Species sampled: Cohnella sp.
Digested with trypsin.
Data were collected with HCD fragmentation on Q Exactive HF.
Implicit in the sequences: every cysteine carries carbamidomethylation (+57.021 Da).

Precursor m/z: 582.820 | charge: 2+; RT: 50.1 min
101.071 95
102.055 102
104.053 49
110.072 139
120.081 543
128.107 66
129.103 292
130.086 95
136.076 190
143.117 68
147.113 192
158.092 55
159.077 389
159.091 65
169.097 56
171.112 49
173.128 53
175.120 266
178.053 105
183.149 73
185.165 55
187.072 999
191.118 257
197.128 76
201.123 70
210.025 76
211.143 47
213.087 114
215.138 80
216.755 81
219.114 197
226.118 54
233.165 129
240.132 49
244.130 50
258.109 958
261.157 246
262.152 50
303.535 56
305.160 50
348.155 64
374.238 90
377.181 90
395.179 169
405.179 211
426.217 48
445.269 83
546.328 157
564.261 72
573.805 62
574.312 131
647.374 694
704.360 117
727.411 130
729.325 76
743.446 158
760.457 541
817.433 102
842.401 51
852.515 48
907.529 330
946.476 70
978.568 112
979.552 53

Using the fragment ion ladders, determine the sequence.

The precursor, m/z 582.820 with charge state 2+, has neutral mass 1163.625 Da.

y ladder (C-terminus first), start = water + proton (19.018):
y1 147.113: +128.095 = K
y2 261.157: +114.044 = N
y3 374.238: +113.081 = L/I
y5 546.328: +172.090 = possibly A + T
y6 647.374: +101.046 = T
y7 760.457: +113.083 = L/I
y8 907.529: +147.072 = F
y9 978.568: +71.039 = A
Whole peptide (MH+) minus the last y ion: 186.06 = possibly W, or A + D, or E + G

In the b series, reading runs from the N-terminus and begins at a proton (1.007):
b(n) 187.072: +186.065 = possibly W, or A + D, or E + G
b(n) 258.109: +71.037 = A
b(n) 405.179: +147.070 = F

What the steps support is {186.065}AFLT{172.090}LNK; they leave the rest open. Mass does not tell L from I, so L stands for either.

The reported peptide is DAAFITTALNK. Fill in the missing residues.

DA accounts for the 186.065 gap (calc. 186.064).
TA accounts for the 172.090 gap (calc. 172.085).
Whole peptide: calculated 1163.619 Da, measured 1163.625.

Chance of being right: 99%
Peak identities: 147.113 is y1, 261.157 is y2, 374.238 is y3, 546.328 is y5, 647.374 is y6, 760.457 is y7, 907.529 is y8, 978.568 is y9, 187.072 is b2, 258.109 is b3, 405.179 is b4, 129.103 is y1-H2O, 130.086 is y1-NH3, 244.130 is y2-NH3, 159.077 is a2, 377.181 is a4, 574.312 is precursor-NH3++, 191.118 is internal AF-CO, 197.128 is internal IT-H2O, 215.138 is internal IT, 219.114 is internal AF, 120.081 is imm F